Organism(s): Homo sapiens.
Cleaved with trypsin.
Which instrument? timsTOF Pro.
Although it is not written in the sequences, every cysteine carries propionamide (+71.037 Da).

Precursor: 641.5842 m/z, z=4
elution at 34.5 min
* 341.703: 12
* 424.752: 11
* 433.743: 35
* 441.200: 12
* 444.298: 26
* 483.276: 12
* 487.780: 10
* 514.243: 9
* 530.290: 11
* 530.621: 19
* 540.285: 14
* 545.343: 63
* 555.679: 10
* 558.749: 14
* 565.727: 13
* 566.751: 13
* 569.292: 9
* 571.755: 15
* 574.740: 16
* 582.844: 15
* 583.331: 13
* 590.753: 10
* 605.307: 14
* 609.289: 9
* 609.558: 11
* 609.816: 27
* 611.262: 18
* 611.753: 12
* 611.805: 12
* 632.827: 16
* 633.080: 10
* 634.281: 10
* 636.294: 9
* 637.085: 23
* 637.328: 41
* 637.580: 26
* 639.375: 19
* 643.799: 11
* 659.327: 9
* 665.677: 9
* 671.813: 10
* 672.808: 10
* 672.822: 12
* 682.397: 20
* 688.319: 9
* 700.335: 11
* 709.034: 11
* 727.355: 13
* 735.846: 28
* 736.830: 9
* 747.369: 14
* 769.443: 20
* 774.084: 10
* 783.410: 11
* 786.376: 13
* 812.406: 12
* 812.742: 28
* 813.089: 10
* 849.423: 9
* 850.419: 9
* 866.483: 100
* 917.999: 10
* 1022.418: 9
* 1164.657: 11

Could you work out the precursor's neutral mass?
It is 2562.308 Da, since (m/z − 1.00728) × 4 gives that value.

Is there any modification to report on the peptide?
Negative.

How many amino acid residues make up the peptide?
The peptide has 22 residues.

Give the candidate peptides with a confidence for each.
  KPVDEYKDCHLAQVPSHTVVAR | firm

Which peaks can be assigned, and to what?
y8 866.48 | y5 545.34 | prec-NH3 4+ 637.33 | y8 2+ 433.74 | y21 3+ 13C 812.74 | b12 2+ 735.85 | y4 444.30 | prec-NH3 4+ 13C 637.58 | prec-H2O 4+ 637.09 | y7 769.44 | y6 682.40 | y12 2+ 639.38 | y14 3+ 13C 530.62 | b12-NH3 2+ 727.36 | b9-NH3 2+ 566.75 | int. PVDE 441.20 | y21 3+ 812.41 | y6 2+ 341.70 | y9 2+ 483.28 | b11 2+ 700.34 | y21 4+ 609.56 | b10 2+ 643.80 | y11 1164.66 | y14 3+ 530.29 | b14 2+ 849.42 | y17 3+ 665.68 | b5 569.29